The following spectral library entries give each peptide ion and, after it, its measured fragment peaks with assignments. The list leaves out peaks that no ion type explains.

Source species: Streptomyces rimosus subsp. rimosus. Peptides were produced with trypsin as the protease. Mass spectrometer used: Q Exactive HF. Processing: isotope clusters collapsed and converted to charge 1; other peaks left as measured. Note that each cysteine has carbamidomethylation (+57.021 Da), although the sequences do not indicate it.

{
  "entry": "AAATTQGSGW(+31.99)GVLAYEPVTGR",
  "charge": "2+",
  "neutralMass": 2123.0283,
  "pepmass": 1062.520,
  "msms": [[175.120, 0.16, "y1"], [214.119, 0.16, "b3"], [232.141, 0.22, "y2"], [315.168, 0.17, "b4"], [316.164, 0.29, "y3-17"], [333.189, 0.22, "y3"], [398.205, 0.22, "b5-18"], [529.312, 1.00, "y5"], [544.276, 0.15, "b6"], [601.294, 0.13, "b7"], [658.355, 0.44, "y6"], [727.341, 0.15, "b9-18"], [745.350, 0.11, "b9"], [762.377, 0.23, "y14^2+"], [821.419, 0.32, "y7"], [892.456, 0.37, "y8"], [1005.540, 0.42, "y9"], [1161.632, 0.53, "y11"], [1361.686, 0.38, "y12-18"], [1418.718, 0.21, "y13-18"], [1523.748, 0.13, "y14"], [1562.764, 0.12, "y15-18"], [1580.768, 0.15, "y15"]]
}
How sure: 90%

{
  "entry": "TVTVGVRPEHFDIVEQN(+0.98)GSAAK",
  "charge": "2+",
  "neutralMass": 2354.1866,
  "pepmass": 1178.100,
  "msms": [[289.188, 0.14, "y3"], [433.242, 0.93, "y5"], [548.268, 0.34, "y6"], [669.840, 0.20, "b12^2+"], [676.330, 0.33, "y7"], [713.433, 0.34, "b7"], [805.369, 0.36, "y8"], [904.451, 0.26, "y9"], [939.527, 0.32, "b9"], [961.994, 0.20, "b17^2+"], [1017.524, 0.43, "y10"], [1034.023, 0.19, "b19^2+"], [1105.056, 0.35, "b21^2+"], [1338.687, 0.94, "b12"], [1451.764, 0.20, "b13"], [1550.843, 0.59, "b14"], [1679.877, 0.72, "b15"], [1807.946, 0.29, "b16"], [1922.960, 1.00, "b17"], [2049.019, 0.46, "b19-18"], [2120.049, 0.55, "b20-18"], [2138.057, 0.56, "b20"]]
}
How sure: 99%

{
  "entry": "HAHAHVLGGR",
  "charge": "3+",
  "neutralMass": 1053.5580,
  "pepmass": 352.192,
  "msms": [[86.097, 0.13, "Imm-L/I"], [110.072, 1.00, "Imm-H"], [112.087, 0.05, "Imm-R-17"], [158.093, 0.08, "y1-17"], [175.119, 0.14, "y1"], [181.109, 0.12, "a2"], [191.095, 0.07, "b2-18"], [209.104, 0.22, "b2"], [215.115, 0.03, "y2-17"], [272.135, 0.08, "y3-17"], [280.140, 0.04, "int(AHA)"], [289.162, 0.12, "y3"], [328.152, 0.09, "b3-18"], [346.162, 0.03, "b3"], [385.220, 0.03, "y4-17"], [402.246, 0.35, "y4"], [417.201, 0.08, "b4"], [501.318, 0.19, "y5"], [526.264, 0.45, "a5"], [554.258, 0.15, "b5"], [638.371, 0.07, "y6"], [709.411, 0.05, "y7"]]
}
How sure: 99%